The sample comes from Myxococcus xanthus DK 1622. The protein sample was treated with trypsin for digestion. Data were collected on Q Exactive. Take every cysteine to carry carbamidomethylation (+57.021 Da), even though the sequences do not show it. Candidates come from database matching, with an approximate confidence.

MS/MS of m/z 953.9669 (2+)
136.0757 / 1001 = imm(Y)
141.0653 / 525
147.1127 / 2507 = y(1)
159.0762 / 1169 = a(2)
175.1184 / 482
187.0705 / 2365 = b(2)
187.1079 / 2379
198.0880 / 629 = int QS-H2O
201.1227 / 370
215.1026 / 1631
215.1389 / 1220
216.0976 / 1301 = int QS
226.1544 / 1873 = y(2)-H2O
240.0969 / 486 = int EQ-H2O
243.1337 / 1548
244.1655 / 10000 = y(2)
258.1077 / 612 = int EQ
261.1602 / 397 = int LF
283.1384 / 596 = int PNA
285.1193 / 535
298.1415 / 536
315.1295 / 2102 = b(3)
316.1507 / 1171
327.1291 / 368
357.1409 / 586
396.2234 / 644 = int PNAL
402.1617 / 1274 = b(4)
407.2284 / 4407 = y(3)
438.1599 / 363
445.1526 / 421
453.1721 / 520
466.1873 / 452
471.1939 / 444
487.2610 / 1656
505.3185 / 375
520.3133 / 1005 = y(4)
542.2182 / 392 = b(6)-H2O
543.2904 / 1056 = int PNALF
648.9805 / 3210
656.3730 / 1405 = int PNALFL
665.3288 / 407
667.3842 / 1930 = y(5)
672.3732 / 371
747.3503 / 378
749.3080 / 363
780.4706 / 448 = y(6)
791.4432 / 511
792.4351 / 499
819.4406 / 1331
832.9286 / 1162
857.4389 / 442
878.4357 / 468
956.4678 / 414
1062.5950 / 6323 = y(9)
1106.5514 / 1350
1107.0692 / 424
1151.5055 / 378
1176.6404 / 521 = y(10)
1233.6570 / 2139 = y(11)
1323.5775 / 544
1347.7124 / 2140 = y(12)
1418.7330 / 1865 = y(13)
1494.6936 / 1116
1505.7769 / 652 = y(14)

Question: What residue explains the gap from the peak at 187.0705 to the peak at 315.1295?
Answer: The interval measures 128.0590 and matches glutamine (Q), residue mass 128.0586.

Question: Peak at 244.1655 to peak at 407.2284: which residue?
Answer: The peaks are 163.0629 apart, matching tyrosine (Y) with residue mass 163.0633.

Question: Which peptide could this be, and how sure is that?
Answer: GEQSSANGNPNALFLYPK [99%]

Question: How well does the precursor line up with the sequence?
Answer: Referenced to the computed m/z of 953.9683, the error is -1.5 ppm.